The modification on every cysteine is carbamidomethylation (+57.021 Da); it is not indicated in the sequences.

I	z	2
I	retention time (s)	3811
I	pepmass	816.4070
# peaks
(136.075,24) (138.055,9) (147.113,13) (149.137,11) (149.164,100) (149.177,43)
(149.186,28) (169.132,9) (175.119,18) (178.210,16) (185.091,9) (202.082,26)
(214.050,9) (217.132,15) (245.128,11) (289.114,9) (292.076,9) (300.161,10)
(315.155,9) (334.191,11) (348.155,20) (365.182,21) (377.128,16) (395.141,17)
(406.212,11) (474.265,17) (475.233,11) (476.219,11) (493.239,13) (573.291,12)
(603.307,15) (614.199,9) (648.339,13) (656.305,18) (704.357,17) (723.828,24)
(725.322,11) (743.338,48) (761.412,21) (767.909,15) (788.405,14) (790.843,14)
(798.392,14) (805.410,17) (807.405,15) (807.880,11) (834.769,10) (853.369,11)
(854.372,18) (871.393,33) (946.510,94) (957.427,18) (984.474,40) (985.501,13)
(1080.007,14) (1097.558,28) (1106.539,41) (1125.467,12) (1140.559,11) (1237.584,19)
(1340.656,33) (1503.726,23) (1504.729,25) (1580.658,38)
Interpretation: KYNELLQSYQW[Dioxidation]K [highly likely, 90%]
Mods: dioxidation on W11; Formula: C75H110N18O23; Theoretical neutral mass: 1630.7991 Da; Precursor mass error: +0.2 ppm; Cleavages seen: 11 of 11; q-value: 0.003; From protein: Clusterin (CLU, A0A5F7ZJ02); Location: 380-391; Observed mass: 1630.799 Da; Order taken from the database: none
What each peak is: 147.113 -> y1; 365.182 -> y2; 493.239 -> y3; 656.305 -> y4; 743.338 -> y5; 871.393 -> y6; 984.474 -> y7; 1097.558 -> y8; 1340.656 -> y10; 1503.726 -> y11; 406.212 -> b3; 648.339 -> b5; 761.412 -> b6; 348.155 -> y2-NH3; 475.233 -> y3-H2O; 476.219 -> y3-NH3; 725.322 -> y5-H2O; 853.369 -> y6-H2O; 854.372 -> y6-NH3; 807.405 -> parent-H2O^2; 807.880 -> parent-NH3^2; 136.075 -> imm. Y; 1504.729 -> y11+i

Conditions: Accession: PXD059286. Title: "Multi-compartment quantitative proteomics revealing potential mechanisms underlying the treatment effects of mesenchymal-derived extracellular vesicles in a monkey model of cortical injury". The sample was sourced from Macaca mulatta. Sample details: material: depleted plasma; health: cortical injury of primary motor cortex; time: 14 days after injury (before second infusion). The digest was prepared with trypsin. How were the spectra acquired? On Orbitrap Fusion Lumos, using HCD.